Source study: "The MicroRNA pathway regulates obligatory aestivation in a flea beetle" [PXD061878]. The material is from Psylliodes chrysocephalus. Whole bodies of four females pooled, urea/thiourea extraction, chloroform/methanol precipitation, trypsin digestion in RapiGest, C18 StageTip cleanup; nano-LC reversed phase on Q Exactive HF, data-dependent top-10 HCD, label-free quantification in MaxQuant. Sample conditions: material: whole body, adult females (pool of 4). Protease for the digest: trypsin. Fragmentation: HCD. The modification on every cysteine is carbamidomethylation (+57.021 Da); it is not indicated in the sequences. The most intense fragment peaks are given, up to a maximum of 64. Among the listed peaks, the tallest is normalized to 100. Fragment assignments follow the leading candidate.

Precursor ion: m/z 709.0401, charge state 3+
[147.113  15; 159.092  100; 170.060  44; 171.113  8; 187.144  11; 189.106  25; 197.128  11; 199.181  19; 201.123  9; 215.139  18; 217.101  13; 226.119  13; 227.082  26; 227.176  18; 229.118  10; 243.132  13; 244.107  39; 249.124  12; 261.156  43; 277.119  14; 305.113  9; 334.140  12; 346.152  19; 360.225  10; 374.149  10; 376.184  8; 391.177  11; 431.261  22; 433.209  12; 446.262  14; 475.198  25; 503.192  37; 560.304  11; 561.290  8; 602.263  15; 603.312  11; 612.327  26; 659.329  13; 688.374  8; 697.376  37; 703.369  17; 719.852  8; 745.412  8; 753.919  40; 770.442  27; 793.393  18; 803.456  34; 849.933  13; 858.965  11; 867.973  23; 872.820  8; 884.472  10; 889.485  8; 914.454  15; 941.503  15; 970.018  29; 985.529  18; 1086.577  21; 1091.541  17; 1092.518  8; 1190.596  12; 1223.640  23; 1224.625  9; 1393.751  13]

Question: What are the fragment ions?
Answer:
- 147.113: y1
- 261.156: y2
- 360.225: y3
- 431.261: y4
- 560.304: y5
- 770.442: y7
- 985.529: y9
- 1086.577: y10
- 1223.640: y11
- 612.327: y11^2
- 1393.751: y13
- 697.376: y13^2
- 753.919: y14^2
- 803.456: y15^2
- 867.973: y16^2
- 941.503: y17^2
- 970.018: y18^2
- 244.107: b2
- 391.177: b3
- 603.312: y11-H2O^2
- 688.374: y13-H2O^2
- 745.412: y14-NH3^2
- 858.965: y16-H2O^2
- 703.369: p-NH3^3
- 171.113: IG internal
- 201.123: EV-CO internal
- 215.139: LE-CO internal
- 229.118: EV internal
- 243.132: LE internal
- 249.124: FE-CO internal
- 277.119: FE internal
- 334.140: GFE internal
- 376.184: FEV internal
- 433.209: GFEV internal
- 159.092: imm. W

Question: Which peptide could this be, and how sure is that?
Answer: WGFEVIGIHTTNPLEAVNK
Probability: 99%

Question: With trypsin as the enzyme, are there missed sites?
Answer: None.

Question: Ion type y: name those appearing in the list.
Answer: y1, y2, y3, y4, y5, y7, y9, y10, y11, y13, y14, y15, y16, y17 and y18.